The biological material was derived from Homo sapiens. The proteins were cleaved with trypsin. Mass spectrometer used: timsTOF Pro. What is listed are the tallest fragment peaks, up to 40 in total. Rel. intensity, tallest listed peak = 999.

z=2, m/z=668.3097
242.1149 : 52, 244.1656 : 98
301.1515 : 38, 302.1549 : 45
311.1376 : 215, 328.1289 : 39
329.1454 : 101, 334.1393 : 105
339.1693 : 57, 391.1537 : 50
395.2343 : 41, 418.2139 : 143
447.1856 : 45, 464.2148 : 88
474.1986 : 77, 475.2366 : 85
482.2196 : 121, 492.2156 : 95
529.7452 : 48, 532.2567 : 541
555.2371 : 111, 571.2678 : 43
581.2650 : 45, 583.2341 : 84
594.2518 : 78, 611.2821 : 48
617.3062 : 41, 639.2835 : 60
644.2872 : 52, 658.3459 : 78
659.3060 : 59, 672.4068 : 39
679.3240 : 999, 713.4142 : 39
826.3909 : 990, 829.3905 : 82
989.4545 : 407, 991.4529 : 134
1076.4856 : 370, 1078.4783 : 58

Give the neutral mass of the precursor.
1334.605 Da, i.e. (m/z − 1.00728) × 2.

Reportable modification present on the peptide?
Yes, it has propionamide on C10.

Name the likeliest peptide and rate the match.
{"TGTSYFFGGC(pam)PK": "high, 99%"}

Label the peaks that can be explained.
242.11 [b3-H2O]; 244.17 [y2]; 311.14 [internal YF]; 329.15 [b4-H2O]; 418.21 [y3]; 475.24 [y4]; 492.22 [b5-H2O]; 529.75 [y9-H2O++]; 532.26 [y5]; 639.28 [b6-H2O]; 659.31 [p-H2O++]; 679.32 [y6]; 826.39 [y7]; 989.45 [y8]; 1076.49 [y9]

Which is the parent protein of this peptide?
Contactin-associated protein 1 (CNTNAP1, P78357), residues 478 to 489.

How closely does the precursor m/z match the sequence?
Expected m/z 668.3055; deviation +6.2 ppm.

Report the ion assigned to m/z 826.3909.
The ion y7 accounts for m/z 826.3909: the last 7 residues (FFGGCPK), charge 1+.